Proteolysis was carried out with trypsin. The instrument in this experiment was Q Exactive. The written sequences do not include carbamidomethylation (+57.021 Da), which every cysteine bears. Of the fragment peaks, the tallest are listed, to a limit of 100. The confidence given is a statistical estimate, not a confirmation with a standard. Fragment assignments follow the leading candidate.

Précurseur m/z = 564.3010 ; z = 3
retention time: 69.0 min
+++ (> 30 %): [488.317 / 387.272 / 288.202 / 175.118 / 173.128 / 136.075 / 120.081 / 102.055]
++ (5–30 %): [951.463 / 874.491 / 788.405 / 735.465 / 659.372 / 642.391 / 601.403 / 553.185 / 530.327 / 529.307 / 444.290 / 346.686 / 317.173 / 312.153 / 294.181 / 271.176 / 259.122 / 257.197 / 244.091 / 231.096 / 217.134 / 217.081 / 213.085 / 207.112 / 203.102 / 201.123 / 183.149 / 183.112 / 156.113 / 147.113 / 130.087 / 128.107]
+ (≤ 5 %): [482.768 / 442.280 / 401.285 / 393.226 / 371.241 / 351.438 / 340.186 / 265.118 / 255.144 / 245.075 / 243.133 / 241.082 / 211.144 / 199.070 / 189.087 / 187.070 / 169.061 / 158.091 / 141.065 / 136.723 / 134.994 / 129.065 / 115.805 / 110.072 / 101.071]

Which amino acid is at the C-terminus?
R = arginine.

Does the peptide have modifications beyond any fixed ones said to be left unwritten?
Modifications to report: none.

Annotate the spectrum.
Imm-E at 102.055, Imm-Y at 136.075, y1-NH3 at 158.091, a2 at 173.128, y1 at 175.118, b2-H2O at 183.112, b2 at 201.123, y2-NH3 at 271.176, y2 at 288.202, int(PIE) at 340.186, y3 at 401.285, y4 at 530.327, y5 at 659.372, y6 at 788.405, y7 at 951.463

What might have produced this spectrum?
SLPIETVYEEELIR, confident, 99%

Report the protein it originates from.
Uncharacterized protein (HMPREF9195_01478, A0AA87NQQ0, Treponema medium), residues 77 to 90.

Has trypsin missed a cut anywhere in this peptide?
Zero missed sites.

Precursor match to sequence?
Theoretical m/z = 564.3014, thus error = -0.8 ppm.

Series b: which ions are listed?
b2.